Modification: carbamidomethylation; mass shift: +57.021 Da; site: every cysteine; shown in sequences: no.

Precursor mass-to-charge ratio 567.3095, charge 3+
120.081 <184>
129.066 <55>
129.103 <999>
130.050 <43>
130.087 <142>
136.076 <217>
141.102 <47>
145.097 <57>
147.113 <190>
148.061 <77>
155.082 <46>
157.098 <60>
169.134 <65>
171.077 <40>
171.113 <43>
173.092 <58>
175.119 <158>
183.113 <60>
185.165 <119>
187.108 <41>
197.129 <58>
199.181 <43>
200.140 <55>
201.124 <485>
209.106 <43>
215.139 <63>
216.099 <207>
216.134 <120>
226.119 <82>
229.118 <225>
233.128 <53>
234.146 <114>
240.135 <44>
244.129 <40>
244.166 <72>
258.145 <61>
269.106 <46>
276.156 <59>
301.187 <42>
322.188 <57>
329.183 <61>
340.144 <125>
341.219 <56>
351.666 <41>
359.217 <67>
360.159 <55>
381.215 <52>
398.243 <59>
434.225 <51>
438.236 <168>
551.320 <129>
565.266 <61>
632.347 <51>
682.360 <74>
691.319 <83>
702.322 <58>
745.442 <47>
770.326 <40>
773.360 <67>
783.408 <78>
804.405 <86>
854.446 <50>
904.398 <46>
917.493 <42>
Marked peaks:
mz,ion
129.103,y1-H2O+
136.076,immonium Y
147.113,y1+
120.081,immonium F
438.236,y4+
130.087,y1-NH3+
551.320,y5+
216.134,y2-H2O+
234.146,y2+
783.408,y7+
682.360,y6+
381.215,y3+
854.446,y8+
Suggested sequence: IKKDPYTATMIGFSK
Est. probability: 99%
Competing matches: -
Modifications: none; Monoisotopic mass: 1698.9015 Da; Share of listed intensity explained: 40%; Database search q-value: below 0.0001; From protein: TBC1 domain family member 15 (TBC1D15, Q8TC07); Stretches of unproven order: I1-T7
Probably mixed in: TNLLQVCER, charge 2, m/z 566.79; its peaks: y1+ 175.119, b2+ 216.099, b3+ 329.183, y5+ 691.319, y6+ 804.405, y7+ 917.493

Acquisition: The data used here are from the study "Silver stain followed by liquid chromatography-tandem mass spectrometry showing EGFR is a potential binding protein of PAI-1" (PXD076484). The analysed material came from Homo sapiens. Conditions of this sample: strain: Panc-1; material: pancreatic ductal adenocarcinoma cells; treatment: pull-down with bait Flag-PAI-1; extract: anti-Flag immunoprecipitate. Digest: trypsin. Spectra were recorded on Q Exactive Plus using HCD fragmentation.